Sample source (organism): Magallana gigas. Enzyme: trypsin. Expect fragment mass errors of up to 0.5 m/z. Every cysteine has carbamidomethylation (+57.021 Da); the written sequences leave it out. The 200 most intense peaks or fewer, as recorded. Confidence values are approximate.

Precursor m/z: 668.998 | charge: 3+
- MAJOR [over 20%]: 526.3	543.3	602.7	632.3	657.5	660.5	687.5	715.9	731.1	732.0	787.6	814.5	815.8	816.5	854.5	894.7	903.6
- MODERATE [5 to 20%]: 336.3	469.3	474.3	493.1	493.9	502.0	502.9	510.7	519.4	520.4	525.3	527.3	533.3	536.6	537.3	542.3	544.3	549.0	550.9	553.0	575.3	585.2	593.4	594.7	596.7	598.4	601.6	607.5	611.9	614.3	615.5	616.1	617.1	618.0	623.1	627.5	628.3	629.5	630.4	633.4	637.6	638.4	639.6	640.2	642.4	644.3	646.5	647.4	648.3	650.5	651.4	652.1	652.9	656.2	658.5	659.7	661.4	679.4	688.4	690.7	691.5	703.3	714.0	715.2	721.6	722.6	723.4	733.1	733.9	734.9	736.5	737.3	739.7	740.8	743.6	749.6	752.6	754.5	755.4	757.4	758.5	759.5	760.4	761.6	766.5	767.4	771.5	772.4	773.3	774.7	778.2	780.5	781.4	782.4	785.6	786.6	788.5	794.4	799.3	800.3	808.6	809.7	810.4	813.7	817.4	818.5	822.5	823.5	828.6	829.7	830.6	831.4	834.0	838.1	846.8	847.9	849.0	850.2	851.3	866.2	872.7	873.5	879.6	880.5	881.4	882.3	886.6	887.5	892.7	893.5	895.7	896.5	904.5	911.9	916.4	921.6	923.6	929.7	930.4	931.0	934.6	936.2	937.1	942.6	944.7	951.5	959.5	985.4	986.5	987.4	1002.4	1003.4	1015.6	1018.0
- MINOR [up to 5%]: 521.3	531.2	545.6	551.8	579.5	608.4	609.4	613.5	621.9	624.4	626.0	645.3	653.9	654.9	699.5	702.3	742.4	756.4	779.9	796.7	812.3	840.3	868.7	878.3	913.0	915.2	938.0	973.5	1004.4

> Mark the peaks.
y4 = 474.3, b5 = 543.3, y5 = 575.3, y6 = 632.3, y6 M+1 = 633.4, b6 = 644.3, b12++ = 687.5, y7 = 703.3, b13++ = 715.9, b14++ = 766.5, b7 = 772.4, b8 = 903.6, b8 M+1 = 904.5, b9 = 1002.4

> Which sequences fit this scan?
{"LTDNVTQMVWNAGTQQAK": "firm, 99%"}

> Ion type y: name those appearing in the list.
y4, y5, y6 and y7.

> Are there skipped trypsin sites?
The peptide contains none.